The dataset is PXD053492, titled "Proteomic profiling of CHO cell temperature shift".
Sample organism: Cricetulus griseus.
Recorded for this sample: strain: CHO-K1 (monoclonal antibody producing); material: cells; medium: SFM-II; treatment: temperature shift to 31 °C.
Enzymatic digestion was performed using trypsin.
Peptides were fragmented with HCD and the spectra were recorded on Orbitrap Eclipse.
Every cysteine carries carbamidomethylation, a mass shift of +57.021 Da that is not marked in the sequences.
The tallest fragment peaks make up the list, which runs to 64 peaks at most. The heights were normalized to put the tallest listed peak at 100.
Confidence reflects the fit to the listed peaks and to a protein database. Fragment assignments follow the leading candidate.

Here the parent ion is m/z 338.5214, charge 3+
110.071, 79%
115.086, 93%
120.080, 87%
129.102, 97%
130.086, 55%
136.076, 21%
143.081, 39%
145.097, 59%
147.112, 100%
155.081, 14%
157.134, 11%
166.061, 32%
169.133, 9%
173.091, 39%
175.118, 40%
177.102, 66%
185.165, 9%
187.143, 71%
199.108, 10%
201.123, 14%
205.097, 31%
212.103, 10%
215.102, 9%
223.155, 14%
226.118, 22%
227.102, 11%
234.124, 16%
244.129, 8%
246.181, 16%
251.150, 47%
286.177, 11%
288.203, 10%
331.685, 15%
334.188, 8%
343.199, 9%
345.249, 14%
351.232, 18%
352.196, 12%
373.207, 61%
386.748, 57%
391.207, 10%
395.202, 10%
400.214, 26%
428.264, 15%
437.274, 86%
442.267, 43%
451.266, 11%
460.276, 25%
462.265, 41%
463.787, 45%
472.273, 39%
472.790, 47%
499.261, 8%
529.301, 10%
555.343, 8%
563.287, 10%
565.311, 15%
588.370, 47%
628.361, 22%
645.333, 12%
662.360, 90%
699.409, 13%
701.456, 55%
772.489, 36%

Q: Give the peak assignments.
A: {"y1": 175.118, "y3": 451.266, "y4": 565.311, "y5": 662.360, "y5++": 331.685, "y6++": 400.214, "b3": 352.196, "b5": 563.287, "y5-NH3": 645.333, "b3-H2O": 334.188, "a2": 187.143, "H immonium": 110.071, "Y immonium": 136.076}

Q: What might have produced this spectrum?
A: TIHPNLYR
Confidence in the match: high
Not ruled out: n/a
Another precursor seems to contribute: AATALKDVVK [z=3] - b2 143.081, y1 147.112, b3 244.129, y2 246.181, y3 345.249, y4 460.276, y5 588.370, y6 701.456, y7 772.489